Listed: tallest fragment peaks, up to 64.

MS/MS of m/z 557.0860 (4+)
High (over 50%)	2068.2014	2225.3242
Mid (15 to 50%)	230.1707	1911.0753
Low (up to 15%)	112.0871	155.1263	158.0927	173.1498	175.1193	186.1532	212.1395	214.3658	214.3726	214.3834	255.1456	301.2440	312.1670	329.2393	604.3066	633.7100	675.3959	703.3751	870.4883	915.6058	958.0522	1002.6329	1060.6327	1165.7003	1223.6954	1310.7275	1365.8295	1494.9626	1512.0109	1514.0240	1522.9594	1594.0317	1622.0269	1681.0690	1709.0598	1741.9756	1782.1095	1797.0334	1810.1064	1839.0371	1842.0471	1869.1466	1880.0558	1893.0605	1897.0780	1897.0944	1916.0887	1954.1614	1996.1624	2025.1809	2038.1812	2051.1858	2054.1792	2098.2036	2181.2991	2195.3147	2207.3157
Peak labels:
| m/z | ion |
|---|---|
| 175.12 | y1 |
| 604.31 | y6 |
| 703.38 | y7 |
| 1060.63 | y8 |
| 1223.70 | y9 |
| 1310.73 | y10 |
| 1897.09 | y13 |
| 329.24 | b1 |
| 915.61 | b4 |
| 1002.63 | b5 |
| 1165.70 | b6 |
| 1522.96 | b7 |
| 1622.03 | b8 |
| 1709.06 | b9 |
| 1810.11 | b10 |
| 1954.16 | b12 |
| 158.09 | y1-NH3 |
| 255.15 | y2-NH3 |
| 312.17 | y3-NH3 |
| 1880.06 | y13-NH3 |
| 301.24 | a1 |
| 1494.96 | a7 |
| 1594.03 | a8 |
| 1681.07 | a9 |
| 1782.11 | a10 |
| 2225.32 | precursor |
| 112.09 | Imm-R-NH3 |
| 230.17 | intact tag |
Possible sequences:
#1 [TMT6plex]-VTQK[TMT6plex]SYK[TMT6plex]VSTSGPR - 0.99
Modified residues: a TMT 6/10/11-plex tag on the N-terminus, a TMT 6/10/11-plex tag on K4 and a TMT 6/10/11-plex tag on K7 | Precursor error: +0.0 ppm | Bond coverage: 10 of 13 | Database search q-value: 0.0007 | Neutral mass: 2224.315 Da

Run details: Source organism: Homo sapiens. Experimental condition: strain: iPSC line with NKX2-1 GFP and SFTPC tdTomato reporters; material: iPSC-derived alveolar epithelial type 2 cells; genotype: doxycycline-inducible KRAS G12D in AAVS1; extract: whole proteome; tmt mix: doxycycline vs vehicle. Protein digestion was performed with trypsin. Analysis was carried out on Q Exactive HF-X. Charge deconvolution was applied to those fragments whose charge was readable.